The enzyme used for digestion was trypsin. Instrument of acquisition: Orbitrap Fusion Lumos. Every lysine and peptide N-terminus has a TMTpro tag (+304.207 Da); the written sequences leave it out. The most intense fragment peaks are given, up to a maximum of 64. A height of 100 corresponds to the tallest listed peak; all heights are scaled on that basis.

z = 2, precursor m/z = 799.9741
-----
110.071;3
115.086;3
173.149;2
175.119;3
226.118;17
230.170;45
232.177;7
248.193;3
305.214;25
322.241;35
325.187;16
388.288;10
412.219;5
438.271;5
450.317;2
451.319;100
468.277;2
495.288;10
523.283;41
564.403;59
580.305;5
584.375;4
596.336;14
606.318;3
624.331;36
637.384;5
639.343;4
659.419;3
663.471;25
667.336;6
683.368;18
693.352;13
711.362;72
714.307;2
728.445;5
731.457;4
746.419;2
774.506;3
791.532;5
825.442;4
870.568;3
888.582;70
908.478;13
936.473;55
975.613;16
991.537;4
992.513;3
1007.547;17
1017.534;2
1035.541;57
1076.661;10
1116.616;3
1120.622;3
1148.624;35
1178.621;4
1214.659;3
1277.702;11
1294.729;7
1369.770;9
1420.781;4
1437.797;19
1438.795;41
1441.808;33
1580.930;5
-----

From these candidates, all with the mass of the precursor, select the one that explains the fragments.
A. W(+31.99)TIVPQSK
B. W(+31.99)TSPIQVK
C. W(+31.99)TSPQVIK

Answer: C
In terms of matched b and y ions, the counts are 6 for A, 9 for B and 13 for C.

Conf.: 0.90
Peak identities:
226.118 → internal PQ
305.214 → cleaved tag
325.187 → internal PQV
412.219 → internal SPQV
438.271 → internal PQVI
451.319 → y1
495.288 → a1
523.283 → b1
564.403 → y2
596.336 → a2
606.318 → b2-H2O
624.331 → b2
663.471 → y3
683.368 → a3
693.352 → b3-H2O
711.362 → b3
774.506 → y4-NH3
791.532 → y4
888.582 → y5
908.478 → a5
936.473 → b5
975.613 → y6
1007.547 → a6
1017.534 → b6-H2O
1035.541 → b6
1076.661 → y7
1148.624 → b7